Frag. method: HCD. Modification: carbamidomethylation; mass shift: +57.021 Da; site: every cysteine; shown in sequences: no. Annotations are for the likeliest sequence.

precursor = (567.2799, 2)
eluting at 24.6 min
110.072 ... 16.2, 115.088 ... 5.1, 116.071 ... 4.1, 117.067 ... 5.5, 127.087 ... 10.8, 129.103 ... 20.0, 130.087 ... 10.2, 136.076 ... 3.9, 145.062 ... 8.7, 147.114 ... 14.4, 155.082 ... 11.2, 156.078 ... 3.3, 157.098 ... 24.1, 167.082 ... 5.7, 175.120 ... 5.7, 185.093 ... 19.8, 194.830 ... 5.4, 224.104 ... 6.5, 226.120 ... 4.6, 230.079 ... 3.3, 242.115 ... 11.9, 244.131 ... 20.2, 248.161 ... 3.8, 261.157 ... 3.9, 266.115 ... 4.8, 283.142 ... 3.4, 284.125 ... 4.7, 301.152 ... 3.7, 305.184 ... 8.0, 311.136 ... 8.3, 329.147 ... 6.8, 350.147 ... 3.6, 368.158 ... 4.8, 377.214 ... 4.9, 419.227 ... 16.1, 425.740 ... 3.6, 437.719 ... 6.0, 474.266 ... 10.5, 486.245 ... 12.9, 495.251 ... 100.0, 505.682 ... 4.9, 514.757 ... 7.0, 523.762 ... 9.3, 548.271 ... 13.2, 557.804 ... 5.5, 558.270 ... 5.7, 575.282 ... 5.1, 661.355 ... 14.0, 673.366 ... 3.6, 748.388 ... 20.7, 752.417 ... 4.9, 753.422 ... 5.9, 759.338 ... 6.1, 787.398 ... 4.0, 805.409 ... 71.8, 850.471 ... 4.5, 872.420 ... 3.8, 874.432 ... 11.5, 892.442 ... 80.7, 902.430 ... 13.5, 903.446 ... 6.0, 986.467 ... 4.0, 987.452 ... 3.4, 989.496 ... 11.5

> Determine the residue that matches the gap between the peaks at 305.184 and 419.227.
The spacing comes out at 114.043. That corresponds to asparagine (N), residue mass 114.043.

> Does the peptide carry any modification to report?
Modifications to report: none.

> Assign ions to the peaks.
147.114 y(1); 248.161 y(2); 305.184 y(3); 419.227 y(4); 548.271 y(5); 661.355 y(6); 748.388 y(7); 805.409 y(8); 892.442 y(9); 989.496 y(10); 495.251 y(10)++; 523.762 y(11)++; 145.062 b(2); 242.115 b(3); 329.147 b(4); 987.452 b(11); 129.103 y(1)-H2O; 130.087 y(1)-NH3; 787.398 y(8)-H2O; 874.432 y(9)-H2O; 437.719 y(9)-H2O++; 486.245 y(10)-H2O++; 514.757 y(11)-H2O++; 224.104 b(3)-H2O; 311.136 b(4)-H2O; 368.158 b(5)-H2O; 117.067 a(2); 301.152 a(4); 558.270 precursor-H2O++; 127.087 int. GP-CO; 155.082 int. GP; 157.098 int. PS-CO; 167.082 int. PS-H2O; 185.093 int. PS

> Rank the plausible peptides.
SGPSGSLENGTK [0.99]

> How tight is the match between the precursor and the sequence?
The expected m/z is 567.2753, making the error +8.1 ppm.

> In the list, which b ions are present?
b2, b3, b4 and b11.

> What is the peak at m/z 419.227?
Ion y(4) is the peak at m/z 419.227: the last 4 residues (NGTK), charge 1+.